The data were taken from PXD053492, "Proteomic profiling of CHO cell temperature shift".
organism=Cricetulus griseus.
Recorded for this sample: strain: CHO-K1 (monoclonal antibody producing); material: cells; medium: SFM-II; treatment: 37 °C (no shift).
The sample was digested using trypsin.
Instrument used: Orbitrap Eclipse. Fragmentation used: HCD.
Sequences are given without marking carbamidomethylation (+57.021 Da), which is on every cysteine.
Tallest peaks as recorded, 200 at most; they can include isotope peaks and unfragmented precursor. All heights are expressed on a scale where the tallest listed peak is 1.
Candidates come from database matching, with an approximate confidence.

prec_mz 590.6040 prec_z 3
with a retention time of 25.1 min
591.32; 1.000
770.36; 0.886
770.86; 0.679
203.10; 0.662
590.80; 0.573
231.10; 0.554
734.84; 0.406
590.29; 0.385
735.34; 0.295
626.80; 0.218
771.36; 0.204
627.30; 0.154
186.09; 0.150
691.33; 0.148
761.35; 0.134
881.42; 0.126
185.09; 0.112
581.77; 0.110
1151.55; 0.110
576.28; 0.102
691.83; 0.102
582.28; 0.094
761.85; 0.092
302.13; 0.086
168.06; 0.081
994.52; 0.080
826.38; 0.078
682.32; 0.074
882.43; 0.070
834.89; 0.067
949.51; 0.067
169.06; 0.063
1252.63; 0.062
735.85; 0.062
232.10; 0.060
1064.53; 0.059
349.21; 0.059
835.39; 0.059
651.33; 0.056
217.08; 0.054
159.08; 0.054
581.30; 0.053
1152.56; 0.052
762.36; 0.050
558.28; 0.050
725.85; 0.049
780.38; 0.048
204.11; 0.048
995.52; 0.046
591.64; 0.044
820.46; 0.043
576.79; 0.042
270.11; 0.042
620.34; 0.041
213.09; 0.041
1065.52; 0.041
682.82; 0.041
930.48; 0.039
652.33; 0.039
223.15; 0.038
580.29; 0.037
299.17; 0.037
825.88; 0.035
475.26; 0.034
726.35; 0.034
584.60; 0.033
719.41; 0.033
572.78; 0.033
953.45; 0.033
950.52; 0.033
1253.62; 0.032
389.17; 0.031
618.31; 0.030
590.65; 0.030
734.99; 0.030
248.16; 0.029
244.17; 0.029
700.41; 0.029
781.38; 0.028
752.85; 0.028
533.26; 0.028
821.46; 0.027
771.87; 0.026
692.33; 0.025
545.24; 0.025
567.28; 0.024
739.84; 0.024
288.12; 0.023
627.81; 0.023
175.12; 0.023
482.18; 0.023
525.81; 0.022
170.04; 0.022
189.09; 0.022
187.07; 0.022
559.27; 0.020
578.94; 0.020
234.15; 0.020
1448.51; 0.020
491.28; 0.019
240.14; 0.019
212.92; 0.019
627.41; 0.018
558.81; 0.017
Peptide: TEASETSDETVRDTTK [0.99]
Mods: none; Molecular formula: C69H116N20O34; Calculated mass: 1768.7963 Da; Backbone bonds with an ion: 13 of 15; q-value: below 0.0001; Observed mass: 1768.790 Da
Interpreted peaks: 770.36 = y14++ | 770.86 = y14++ isotope | 203.10 = a2+ | 231.10 = b2+ | 734.84 = y13++ | 735.34 = y13++ isotope | 626.80 = y11++ | 771.36 = y14++ 2nd isotope | 627.30 = y11++ isotope | 691.33 = y12++ | 761.35 = y14-H2O++ | 1151.55 = y10+ | 576.28 = y10++ | 691.83 = y12++ isotope | 761.85 = y14-H2O++ isotope | 302.13 = b3+ | 826.38 = y15-NH3++ | 682.32 = y12-H2O++ | 834.89 = y15++ | 949.51 = y8+ | 232.10 = b2+ isotope | 1064.53 = y9+ | 349.21 = y3+ | 835.39 = y15++ isotope | 217.08 = internal SE | 159.08 = internal AS | 1152.56 = y10+ isotope | 725.85 = y13-H2O++ | 204.11 = a2+ isotope | 820.46 = y7+ | 576.79 = y10++ isotope | 270.11 = internal EAS-H2O | 620.34 = y5+ | 213.09 = b2-H2O+ | 682.82 = y12-H2O++ isotope | 825.88 = y15-H2O++ | 475.26 = y8++ | 726.35 = y13-H2O++ isotope | 584.60 = precursor-H2O+++ | 719.41 = y6+ | 389.17 = b4+ | 248.16 = y2+ | 821.46 = y7+ isotope | 771.87 = y14++ 3rd isotope | 692.33 = y12++ 2nd isotope | 567.28 = y10-H2O++ | 288.12 = internal EAS | 627.81 = y11++ 2nd isotope | 189.09 = internal TS